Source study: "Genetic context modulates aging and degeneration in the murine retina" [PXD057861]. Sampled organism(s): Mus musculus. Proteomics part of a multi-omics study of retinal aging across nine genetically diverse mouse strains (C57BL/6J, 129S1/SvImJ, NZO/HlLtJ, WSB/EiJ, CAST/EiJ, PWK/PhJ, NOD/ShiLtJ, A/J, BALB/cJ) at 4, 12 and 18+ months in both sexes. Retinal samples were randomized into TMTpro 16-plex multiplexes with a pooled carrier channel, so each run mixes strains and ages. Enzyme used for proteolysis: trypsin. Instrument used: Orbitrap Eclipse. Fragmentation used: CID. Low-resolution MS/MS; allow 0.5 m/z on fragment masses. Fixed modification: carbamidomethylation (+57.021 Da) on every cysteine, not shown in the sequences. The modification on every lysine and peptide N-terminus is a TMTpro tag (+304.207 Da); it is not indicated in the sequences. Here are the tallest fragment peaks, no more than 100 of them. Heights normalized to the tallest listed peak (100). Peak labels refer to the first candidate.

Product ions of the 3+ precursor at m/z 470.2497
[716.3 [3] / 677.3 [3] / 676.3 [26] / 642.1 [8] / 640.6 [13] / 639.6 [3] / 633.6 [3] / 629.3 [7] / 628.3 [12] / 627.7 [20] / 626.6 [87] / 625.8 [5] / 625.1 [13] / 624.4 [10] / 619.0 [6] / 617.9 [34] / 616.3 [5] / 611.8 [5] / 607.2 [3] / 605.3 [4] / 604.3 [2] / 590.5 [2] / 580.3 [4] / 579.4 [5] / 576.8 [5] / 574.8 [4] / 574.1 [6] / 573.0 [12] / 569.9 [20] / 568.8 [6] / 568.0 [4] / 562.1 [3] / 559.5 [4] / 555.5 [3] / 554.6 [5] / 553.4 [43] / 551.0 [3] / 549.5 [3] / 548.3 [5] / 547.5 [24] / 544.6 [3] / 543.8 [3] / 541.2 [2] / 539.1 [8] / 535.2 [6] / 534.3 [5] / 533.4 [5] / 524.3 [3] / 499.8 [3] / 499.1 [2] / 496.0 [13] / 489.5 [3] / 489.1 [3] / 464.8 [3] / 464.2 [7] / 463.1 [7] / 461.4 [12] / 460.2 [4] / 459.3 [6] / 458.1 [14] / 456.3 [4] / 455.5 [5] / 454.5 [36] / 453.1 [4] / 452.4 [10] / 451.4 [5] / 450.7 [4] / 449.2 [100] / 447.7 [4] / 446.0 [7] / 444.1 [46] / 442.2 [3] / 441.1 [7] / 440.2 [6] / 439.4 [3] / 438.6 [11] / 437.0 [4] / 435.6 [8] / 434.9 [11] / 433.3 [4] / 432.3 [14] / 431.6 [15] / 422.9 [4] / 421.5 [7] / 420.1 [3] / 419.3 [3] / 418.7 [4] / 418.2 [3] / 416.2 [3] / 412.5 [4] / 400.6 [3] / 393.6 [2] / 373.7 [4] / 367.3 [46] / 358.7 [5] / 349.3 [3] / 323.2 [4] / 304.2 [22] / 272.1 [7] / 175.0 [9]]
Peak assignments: {"175.0": "y1", "304.2": "y2", "367.3": "y6^2", "431.6": "y7^2", "547.5": "b2", "676.3": "b3", "553.4": "b7^2", "617.9": "b8^2", "677.3": "b3 isotope"}
Candidate peptides:
#1 LEESGREER (confidence 0.98)
Modified residues: only the fixed ones
Monoisotopic mass: 1407.7279 Da
Precursor error: -0.4 ppm
Bonds covered: 4 of 8
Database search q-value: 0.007
Source protein: Kinesin-like protein KIF21A (Kif21a, Q9QXL2)
Organism: Mus musculus
Measured neutral mass: 1407.727 Da